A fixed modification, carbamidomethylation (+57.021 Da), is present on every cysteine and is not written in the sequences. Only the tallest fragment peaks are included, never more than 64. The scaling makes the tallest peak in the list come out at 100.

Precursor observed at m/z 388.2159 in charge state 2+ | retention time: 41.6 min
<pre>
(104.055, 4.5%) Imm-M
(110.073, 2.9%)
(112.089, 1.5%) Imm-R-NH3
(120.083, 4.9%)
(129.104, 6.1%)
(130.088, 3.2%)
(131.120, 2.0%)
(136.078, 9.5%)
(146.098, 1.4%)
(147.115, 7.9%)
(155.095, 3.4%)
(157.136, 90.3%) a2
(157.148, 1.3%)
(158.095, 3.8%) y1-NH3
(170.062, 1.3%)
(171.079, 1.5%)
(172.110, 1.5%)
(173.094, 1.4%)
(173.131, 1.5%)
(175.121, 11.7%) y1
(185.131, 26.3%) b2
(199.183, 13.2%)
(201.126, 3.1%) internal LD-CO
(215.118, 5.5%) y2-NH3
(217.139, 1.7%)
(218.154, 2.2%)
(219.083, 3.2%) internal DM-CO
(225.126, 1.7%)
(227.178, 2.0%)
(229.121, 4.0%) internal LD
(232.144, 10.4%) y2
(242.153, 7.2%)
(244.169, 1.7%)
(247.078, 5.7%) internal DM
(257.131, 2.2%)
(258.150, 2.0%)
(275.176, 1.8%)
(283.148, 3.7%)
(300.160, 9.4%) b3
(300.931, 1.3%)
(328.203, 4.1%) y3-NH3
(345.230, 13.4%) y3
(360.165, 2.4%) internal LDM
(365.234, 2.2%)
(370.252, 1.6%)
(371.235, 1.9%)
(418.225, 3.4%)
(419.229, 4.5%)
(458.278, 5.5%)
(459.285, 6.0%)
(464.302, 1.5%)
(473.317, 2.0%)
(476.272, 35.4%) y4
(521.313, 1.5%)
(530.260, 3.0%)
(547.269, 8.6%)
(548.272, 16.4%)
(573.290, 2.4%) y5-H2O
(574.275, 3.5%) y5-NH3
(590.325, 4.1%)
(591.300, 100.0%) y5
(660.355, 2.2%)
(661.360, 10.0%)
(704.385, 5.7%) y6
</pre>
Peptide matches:
- ALDMLGR: 0.99
Mods: none | Formula: C32H58N10O10S | Monoisotopic mass: 774.4058 Da | Backbone bonds with an ion: 6 of 6 | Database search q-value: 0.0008 | Protein: Transcription-repair-coupling factor (mfd, A0A2X0SDE7) | Position in protein: 1127-1133 | Protein's organism: Brochothrix thermosphacta | Neutral mass: 774.417 Da | Stretches of unproven order: none

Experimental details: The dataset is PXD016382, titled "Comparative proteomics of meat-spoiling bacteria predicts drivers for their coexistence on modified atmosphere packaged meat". Conditions of this sample: material: bacterial cells; medium: meat simulation medium; time: exponential growth phase. Proteins were proteolysed with trypsin. The instrument in this experiment was Q Exactive HF-X; ions were fragmented by HCD.